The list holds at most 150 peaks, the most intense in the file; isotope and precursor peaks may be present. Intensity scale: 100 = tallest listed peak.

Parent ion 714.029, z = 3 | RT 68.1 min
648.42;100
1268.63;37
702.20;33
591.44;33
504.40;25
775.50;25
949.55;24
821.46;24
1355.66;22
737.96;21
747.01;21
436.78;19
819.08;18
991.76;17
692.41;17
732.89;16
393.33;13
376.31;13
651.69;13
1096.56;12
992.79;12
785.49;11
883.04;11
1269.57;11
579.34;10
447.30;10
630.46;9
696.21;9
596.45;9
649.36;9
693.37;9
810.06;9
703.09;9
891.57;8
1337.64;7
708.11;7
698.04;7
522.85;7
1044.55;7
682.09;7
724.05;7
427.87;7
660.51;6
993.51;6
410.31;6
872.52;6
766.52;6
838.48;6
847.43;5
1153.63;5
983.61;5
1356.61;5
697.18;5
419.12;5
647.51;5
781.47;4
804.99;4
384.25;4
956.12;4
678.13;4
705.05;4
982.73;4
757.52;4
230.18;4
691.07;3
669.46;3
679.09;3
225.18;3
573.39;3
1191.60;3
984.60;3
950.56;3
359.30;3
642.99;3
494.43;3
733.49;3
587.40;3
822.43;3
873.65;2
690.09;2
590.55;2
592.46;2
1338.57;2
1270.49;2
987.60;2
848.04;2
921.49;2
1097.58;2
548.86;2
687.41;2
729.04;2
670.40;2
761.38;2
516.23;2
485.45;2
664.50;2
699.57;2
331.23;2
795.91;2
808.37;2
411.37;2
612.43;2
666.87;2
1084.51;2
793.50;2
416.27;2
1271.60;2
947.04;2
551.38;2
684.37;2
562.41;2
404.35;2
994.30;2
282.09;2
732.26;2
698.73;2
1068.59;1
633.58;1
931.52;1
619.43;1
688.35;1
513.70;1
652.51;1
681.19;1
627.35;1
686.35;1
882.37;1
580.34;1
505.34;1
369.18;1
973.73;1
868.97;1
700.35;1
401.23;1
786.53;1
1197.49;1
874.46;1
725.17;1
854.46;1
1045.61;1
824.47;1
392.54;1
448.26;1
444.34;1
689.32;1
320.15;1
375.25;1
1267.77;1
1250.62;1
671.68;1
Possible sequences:
* [+229.1629]-EGYLEQFGDSHGSGAK[+229.1629] - 0.99
Mods: a TMT 6/10/11-plex tag on the N-terminus and a TMT 6/10/11-plex tag on K16; Formula: C88[13C]8H144N22[15N]2O31; Monoisotopic mass: 2139.0638 Da; Intensity explained: 64%; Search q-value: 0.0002; From protein: Zinc finger CCCH domain-containing protein 6 (ZC3H6, P61129); Precursor neutral mass: 2139.065 Da; Residues whose order the peaks leave open: G2-Y3
Explained peaks: 376.31 is y1 | 447.30 is y2 | 504.40 is y3 | 591.44 is y4 | 648.42 is y5 | 785.49 is y6 | 393.33 is y6++ | 872.52 is y7 | 436.78 is y7++ | 987.60 is y8 | 494.43 is y8++ | 1044.55 is y9 | 522.85 is y9++ | 1191.60 is y10 | 596.45 is y10++ | 660.51 is y11++ | 781.47 is y13++ | 891.57 is y15++ | 579.34 is b3 | 692.41 is b4 | 821.46 is b5 | 949.55 is b6 | 1096.56 is b7 | 1153.63 is b8 | 1268.63 is b9 | 1355.66 is b10 | 747.01 is b11++ | 775.50 is b12++ | 819.08 is b13++ | 847.43 is b14++ | 883.04 is b15++ | 573.39 is y4-H2O | 630.46 is y5-H2O | 1337.64 is b10-H2O | 737.96 is b11-H2O++ | 810.06 is b13-H2O++ | 921.49 is a6 | 448.26 is y2 isotope | 505.34 is y3 isotope | 580.34 is b3 isotope | 592.46 is y4 isotope | 649.36 is y5 isotope | 693.37 is b4 isotope | 786.53 is y6 isotope | 822.43 is b5 isotope | 873.65 is y7 isotope | 950.56 is b6 isotope | 1045.61 is y9 isotope | 1097.58 is b7 isotope | 1269.57 is b9 isotope | 1338.57 is b10-H2O isotope | 1356.61 is b10 isotope

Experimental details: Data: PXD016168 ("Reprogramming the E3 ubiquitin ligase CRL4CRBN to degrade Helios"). Species sampled: Homo sapiens. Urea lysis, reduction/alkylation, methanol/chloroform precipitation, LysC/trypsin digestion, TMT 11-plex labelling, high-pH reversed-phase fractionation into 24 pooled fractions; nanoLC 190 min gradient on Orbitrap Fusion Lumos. Conditions of this sample: run type: fraction series; strain: Jurkat; material: cells; health: T-cell acute lymphoblastic leukemia cell line; time: 4 hours; tmt channels: vehicle (DMSO) x3, ALV1 1 µM, ALV2 1 µM; fraction: 7. Protein digestion was performed with trypsin. Fragmentation by CID; spectra measured on Orbitrap Fusion Lumos. MS2 resolution: low (0.5 m/z tolerance).